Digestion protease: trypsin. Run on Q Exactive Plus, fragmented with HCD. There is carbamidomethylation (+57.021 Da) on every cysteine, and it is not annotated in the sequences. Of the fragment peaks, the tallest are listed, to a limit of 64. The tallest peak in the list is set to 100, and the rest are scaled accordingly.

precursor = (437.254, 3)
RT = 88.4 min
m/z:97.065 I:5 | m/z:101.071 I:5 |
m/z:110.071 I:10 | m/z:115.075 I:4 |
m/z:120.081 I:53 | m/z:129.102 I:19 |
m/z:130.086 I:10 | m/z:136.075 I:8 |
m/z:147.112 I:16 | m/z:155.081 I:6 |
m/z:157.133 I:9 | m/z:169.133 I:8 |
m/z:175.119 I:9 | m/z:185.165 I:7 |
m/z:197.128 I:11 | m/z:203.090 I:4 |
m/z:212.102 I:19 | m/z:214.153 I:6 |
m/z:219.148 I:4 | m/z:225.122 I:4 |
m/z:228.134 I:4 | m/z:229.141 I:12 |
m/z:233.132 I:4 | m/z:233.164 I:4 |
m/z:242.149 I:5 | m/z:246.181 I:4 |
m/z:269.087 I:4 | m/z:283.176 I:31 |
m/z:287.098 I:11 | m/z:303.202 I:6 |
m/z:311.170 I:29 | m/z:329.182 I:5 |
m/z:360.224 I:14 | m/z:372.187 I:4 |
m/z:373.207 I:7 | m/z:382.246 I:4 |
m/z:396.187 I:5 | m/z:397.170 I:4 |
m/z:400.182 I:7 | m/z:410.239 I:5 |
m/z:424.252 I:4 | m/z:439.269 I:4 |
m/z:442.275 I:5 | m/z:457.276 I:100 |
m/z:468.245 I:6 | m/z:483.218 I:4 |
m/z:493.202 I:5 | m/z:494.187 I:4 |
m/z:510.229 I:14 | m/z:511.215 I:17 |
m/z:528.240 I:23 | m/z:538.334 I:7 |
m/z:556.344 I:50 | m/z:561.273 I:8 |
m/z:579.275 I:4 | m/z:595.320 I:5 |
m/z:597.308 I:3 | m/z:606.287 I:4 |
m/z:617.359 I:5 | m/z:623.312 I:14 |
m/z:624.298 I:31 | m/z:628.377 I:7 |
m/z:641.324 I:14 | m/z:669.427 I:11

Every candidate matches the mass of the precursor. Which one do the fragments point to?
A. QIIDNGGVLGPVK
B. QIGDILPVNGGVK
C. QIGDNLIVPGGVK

Choose C, QIGDNLIVPGGVK. In terms of matched b and y ions, the counts are 5 for A, 5 for B and 11 for C.

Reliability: high
Labelled peaks: 101.07 = a1, 129.10 = y1-H2O, 130.09 = y1-NH3, 147.11 = y1, 155.08 = internal-PG, 169.13 = internal-VP-CO, 197.13 = internal-VP, 212.10 = internal-PGG, 214.15 = a2, 225.12 = b2-NH3, 228.13 = internal-NL, 229.14 = y5 2+, 242.15 = b2, 246.18 = y2, 287.10 = internal-GDN, 303.20 = y3, 311.17 = internal-VPGG, 360.22 = y4, 396.19 = b4-H2O, 397.17 = b4-NH3, 400.18 = internal-IGDN, 457.28 = y5, 510.23 = b5-H2O, 511.22 = b5-NH3, 528.24 = b5, 556.34 = y6, 623.31 = b6-H2O, 624.30 = b6-NH3, 641.32 = b6, 669.43 = y7